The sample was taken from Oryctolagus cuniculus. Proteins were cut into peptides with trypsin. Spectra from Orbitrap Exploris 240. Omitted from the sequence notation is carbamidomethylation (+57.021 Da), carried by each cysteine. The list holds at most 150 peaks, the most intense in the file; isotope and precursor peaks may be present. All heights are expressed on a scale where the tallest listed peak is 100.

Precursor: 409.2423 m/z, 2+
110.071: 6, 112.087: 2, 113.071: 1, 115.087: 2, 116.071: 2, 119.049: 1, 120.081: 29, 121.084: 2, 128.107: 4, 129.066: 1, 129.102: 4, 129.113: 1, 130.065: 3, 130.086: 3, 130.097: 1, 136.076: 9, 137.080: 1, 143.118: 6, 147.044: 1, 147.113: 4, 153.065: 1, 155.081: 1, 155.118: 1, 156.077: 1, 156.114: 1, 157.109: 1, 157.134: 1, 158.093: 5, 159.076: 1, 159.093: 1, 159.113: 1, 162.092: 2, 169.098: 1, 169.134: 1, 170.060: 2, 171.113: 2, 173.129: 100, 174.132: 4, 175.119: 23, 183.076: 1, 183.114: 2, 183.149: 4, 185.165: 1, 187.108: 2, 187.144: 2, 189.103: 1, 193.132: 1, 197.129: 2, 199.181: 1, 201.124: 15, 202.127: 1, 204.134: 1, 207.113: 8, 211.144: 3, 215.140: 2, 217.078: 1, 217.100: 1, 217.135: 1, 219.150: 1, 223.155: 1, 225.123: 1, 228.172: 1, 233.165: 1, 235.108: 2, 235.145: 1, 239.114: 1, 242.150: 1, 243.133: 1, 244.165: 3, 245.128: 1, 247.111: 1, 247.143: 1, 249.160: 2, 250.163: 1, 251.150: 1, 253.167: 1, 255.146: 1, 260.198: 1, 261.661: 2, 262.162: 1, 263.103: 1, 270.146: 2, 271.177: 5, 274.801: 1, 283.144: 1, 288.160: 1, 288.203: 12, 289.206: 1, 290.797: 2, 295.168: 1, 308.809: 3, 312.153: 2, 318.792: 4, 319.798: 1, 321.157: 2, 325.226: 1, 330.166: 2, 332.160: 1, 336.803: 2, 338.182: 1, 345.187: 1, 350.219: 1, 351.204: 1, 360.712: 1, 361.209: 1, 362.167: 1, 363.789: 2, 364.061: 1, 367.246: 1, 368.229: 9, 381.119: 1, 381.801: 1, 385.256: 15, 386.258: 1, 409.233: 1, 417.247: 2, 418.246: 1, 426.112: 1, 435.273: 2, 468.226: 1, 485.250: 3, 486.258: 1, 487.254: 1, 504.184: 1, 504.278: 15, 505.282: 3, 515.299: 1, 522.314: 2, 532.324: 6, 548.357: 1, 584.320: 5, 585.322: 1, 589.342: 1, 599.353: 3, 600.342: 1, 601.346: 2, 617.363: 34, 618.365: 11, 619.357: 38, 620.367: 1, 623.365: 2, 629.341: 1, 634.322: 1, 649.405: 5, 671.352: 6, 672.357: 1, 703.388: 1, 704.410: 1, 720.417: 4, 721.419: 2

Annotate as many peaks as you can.
* 112.09 = imm. R-NH3
* 129.11 = imm. R
* 157.11 = y1-H2O
* 158.09 = y1-NH3
* 173.13 = a2
* 174.13 = a2 isotope
* 175.12 = y1
* 183.11 = b2-H2O
* 201.12 = b2
* 202.13 = b2 isotope
* 215.14 = int(EL-CO)
* 225.12 = int(EL-H2O)
* 243.13 = int(EL)
* 271.18 = y2-NH3
* 288.20 = y2
* 289.21 = y2 isotope
* 312.15 = int(LSE-H2O)
* 330.17 = int(LSE)
* 417.25 = y3
* 418.25 = y3 isotope
* 487.25 = y4-NH3
* 504.28 = y4
* 505.28 = y4 isotope
* 599.35 = y5-H2O
* 600.34 = y5-NH3
* 617.36 = y5
* 618.37 = y5 isotope

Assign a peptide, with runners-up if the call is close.
SILSELR (0.98)

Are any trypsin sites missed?
None present.

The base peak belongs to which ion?
Assignment for m/z 173.129: a2, i.e. the first 2 residues (SI), charge 1+, minus CO.

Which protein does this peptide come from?
X-prolyl aminopeptidase 1 (XPNPEP1, A0A5F9C9M4), residues 345 to 351.

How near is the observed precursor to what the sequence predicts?
Since the calculated m/z is 409.2425, the error works out to -0.6 ppm.